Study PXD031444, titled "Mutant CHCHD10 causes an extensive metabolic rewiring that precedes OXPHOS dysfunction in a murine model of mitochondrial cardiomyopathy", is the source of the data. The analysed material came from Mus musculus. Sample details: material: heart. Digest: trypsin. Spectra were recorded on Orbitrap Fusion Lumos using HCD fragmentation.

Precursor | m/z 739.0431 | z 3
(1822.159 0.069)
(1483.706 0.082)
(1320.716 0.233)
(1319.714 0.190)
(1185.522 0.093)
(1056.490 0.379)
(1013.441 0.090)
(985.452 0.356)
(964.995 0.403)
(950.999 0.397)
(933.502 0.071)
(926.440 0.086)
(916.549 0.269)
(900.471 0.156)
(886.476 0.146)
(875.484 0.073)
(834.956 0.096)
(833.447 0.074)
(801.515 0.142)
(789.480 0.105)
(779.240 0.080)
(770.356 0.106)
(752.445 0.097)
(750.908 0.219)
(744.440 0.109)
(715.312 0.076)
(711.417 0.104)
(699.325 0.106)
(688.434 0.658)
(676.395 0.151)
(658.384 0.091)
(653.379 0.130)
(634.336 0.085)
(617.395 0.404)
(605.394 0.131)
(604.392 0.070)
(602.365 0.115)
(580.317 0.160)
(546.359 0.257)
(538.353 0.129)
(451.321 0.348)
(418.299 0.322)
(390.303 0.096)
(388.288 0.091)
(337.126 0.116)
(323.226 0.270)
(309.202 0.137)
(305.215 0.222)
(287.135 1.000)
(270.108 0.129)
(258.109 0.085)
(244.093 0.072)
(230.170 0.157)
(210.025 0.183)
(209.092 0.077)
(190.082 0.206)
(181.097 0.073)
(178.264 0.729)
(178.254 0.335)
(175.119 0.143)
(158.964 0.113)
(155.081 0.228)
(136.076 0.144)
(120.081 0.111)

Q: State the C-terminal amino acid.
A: N, that is, asparagine.

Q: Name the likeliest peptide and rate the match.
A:
- [TMTpro]-LQAALDNEAGGRPAMEPGN 0.99

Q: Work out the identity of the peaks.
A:
155.081 internal PG
190.082 y2
244.093 internal NE
258.109 internal EAG
270.108 y3-NH3
287.135 y3
305.215 cleaved tag
390.303 a1
418.299 b1
546.359 b2
617.395 b3
688.434 b4
715.312 y7
750.908 b12²⁺
801.515 b5
834.956 b14²⁺
900.471 b15²⁺
916.549 b6
964.995 b16²⁺
985.452 y10
1056.490 y11
1185.522 y12

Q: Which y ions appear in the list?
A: y2, y3, y7, y10, y11 and y12.

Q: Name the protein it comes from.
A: Heterogeneous nuclear ribonucleoprotein U (Hnrnpu, Q8VEK3), residues 38 to 56.

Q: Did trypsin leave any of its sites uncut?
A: No.

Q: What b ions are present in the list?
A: b1, b2, b3, b4, b5, b6, b12, b14, b15 and b16.